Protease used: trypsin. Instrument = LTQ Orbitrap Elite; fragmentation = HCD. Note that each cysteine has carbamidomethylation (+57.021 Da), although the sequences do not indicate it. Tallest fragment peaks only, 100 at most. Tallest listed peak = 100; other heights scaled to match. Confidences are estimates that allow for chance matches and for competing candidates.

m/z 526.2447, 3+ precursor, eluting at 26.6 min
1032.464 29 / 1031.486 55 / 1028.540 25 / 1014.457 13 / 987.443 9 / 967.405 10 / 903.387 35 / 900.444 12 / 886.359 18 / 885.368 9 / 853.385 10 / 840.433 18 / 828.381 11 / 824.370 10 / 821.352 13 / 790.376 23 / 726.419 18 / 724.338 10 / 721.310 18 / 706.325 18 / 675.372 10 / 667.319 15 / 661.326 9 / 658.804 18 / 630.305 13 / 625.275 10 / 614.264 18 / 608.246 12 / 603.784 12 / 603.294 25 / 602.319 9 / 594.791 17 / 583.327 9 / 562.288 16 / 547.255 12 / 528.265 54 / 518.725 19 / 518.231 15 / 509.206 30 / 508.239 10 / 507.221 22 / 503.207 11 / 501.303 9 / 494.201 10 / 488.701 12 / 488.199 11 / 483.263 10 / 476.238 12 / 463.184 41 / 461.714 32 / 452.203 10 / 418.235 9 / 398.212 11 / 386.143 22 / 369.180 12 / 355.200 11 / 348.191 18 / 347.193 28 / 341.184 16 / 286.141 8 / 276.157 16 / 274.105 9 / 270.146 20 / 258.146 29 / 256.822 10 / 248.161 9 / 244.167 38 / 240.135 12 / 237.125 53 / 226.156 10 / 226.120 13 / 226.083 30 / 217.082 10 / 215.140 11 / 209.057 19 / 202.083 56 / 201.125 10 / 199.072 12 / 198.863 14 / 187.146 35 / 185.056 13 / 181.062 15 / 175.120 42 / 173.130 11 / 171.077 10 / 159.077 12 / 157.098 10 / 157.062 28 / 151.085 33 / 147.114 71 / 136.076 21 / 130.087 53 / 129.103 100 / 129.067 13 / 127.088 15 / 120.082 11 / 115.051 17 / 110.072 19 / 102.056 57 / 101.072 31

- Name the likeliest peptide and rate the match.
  {"ENQDRIDTEEAEK": "99%"}

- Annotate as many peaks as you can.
  m/z 147.114: y1
m/z 276.157: y2
m/z 347.193: y3
m/z 476.238: y4
m/z 706.325: y6
m/z 821.352: y7
m/z 603.294: y10 2+
m/z 667.319: y11 2+
m/z 724.338: y12 2+
m/z 129.103: y1-H2O
m/z 130.087: y1-NH3
m/z 258.146: y2-H2O
m/z 658.804: y11-NH3 2+
m/z 226.083: b2-H2O
m/z 625.275: b5-H2O
m/z 853.385: b7-H2O
m/z 102.056: a1
m/z 101.072: imm Q

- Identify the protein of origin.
  Eisosome protein 1 (EIS1, A0A1D8PJ10), residues 432 to 444.

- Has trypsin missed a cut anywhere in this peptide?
  No cut occurred after R5, so the count is 1.

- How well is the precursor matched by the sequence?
  Theoretical m/z 526.2410; mass error +7.0 ppm.